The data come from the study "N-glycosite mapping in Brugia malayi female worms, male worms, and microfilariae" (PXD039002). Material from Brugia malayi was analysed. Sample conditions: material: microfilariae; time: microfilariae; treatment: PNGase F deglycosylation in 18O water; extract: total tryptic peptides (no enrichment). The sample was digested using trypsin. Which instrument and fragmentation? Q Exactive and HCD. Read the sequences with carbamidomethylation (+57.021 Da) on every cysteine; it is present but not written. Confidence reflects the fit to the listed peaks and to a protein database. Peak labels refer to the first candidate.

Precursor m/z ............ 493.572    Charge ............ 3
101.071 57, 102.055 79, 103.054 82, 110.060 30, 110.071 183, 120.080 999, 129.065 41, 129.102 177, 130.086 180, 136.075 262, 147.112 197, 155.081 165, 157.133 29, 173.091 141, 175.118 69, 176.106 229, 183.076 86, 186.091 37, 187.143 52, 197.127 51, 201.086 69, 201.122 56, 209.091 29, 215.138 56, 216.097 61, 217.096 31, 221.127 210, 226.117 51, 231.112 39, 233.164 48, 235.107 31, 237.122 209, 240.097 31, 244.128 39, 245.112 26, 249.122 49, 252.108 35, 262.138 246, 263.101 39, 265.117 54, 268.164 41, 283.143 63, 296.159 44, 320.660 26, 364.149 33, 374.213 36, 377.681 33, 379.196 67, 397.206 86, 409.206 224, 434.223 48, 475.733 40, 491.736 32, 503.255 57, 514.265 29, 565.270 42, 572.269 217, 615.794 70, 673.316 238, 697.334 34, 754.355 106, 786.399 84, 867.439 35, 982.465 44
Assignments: 101.071 immonium Q | 102.055 immonium E | 110.071 immonium H | 120.080 immonium F | 175.118 y1 | 221.127 a2 | 231.112 b2-H2O | 249.122 b2 | 252.108 GGH internal | 320.660 y5++ | 364.149 TFD internal | 374.213 y3 | 377.681 y7++ | 434.223 y8++ | 491.736 y9++ | 503.255 y4 | 565.270 y10++ | 615.794 y11++ | 697.334 y6 | 754.355 y7 | 867.439 y8 | 982.465 y9
Candidates:
#1 FTTFDLGGHEQAR (99%)
Mods: none
Formula: C65H95N19O21
Monoisotopic mass: 1477.6950 Da
Cleavages seen: 10 of 12
Protein match: small monomeric GTPase (Bma-sar-1, A0A1U7F0C2)
Residues: 67-79
Taxon: Brugia malayi
Neutral mass: 1477.694 Da
Probable co-eluting peptide: EALTYFDK/2 at m/z 493.75, with 147.112 y1 | 201.086 b2 | 262.138 y2 | 409.206 y3 | 572.269 y4 | 673.316 y5 | 786.399 y6